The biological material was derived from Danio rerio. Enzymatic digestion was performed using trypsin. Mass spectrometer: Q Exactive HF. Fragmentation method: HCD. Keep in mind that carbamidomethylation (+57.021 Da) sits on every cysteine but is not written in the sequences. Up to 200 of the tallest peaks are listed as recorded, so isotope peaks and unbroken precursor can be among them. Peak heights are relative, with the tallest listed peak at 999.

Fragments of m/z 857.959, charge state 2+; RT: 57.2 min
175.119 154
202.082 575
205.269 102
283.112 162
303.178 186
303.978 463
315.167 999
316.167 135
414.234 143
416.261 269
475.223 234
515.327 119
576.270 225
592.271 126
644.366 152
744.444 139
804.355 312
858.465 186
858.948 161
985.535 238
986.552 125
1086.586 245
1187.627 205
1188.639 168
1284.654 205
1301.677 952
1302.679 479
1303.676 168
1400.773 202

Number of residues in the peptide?
It contains 15 residues.

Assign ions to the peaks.
175.119 [y1], 202.082 [b2], 303.178 [y2], 315.167 [b3], 316.167 [b3 13C], 414.234 [b4], 416.261 [y3], 515.327 [y4], 644.366 [y5], 985.535 [y8], 1086.586 [y9], 1187.627 [y10], 1188.639 [y10 13C], 1284.654 [y11-NH3], 1301.677 [y11], 1302.679 [y11 13C], 1303.676 [y11 13C2]

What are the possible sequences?
SNLVNTTNQVEVLQR
Assignment confidence: 0.99

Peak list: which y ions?
y1, y2, y3, y4, y5, y8, y9, y10 and y11.